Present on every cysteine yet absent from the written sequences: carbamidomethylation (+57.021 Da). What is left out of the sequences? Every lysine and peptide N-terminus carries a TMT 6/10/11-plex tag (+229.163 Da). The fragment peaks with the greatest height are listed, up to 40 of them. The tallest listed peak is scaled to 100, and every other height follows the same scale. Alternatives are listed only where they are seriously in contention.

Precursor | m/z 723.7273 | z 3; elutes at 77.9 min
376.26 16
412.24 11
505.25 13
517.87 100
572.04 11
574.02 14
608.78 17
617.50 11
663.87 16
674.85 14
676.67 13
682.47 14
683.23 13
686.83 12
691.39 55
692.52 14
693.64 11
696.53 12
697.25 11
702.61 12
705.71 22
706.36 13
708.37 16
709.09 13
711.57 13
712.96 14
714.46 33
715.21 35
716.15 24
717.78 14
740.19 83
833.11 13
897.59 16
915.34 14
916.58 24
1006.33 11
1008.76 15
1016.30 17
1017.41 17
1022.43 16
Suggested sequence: KGSSTDISEDWEK, probability 0.99
Molecular formula: C86[13C]12H156N19[15N]3O32
Precursor error: +1.4 ppm
Precursor neutral mass: 2168.160 Da
Order taken from the database: K1-S4, T5-D6, S8-E9
Matched peaks: 376.26: y1, 505.25: y2, 517.87: b6++, 676.67: y9++, 682.47: b9++, 691.39: y3, 692.52: y3 13C, 714.46: b3-NH3, 717.78: p-H2O+++, 740.19: b10++, 833.11: b11++, 897.59: b12++, 1022.43: y6

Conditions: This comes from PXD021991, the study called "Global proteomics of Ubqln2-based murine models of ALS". Species in the dataset: Homo sapiens and Mus musculus. The study asks how loss or mutation of the proteasome shuttle UBQLN2, linked to familial ALS/FTD, changes the proteome of mouse neural tissue. This dataset is one TMT10-plex of hippocampus from Ubqln2 knockout and wild-type littermate male mice. It was split into 12 high-pH reversed-phase fractions, each analysed by SPS-MS3. Urea lysis, reduction/alkylation, methanol-chloroform precipitation, LysC/trypsin digestion, TMT10-plex labelling, basic-pH reversed-phase fractionation (12 fractions), nanoLC C18 with SPS-MS3 on an Orbitrap Fusion. Sample conditions: material: hippocampus; tmt channels: Ubqln2 knockout and wild type littermates mixed; method: TMT10-plex SPS-MS3, Orbitrap Fusion; fraction: 4. The digestion used trypsin. Fragmentation technique: CID. Expect fragment mass errors of up to 0.5 m/z.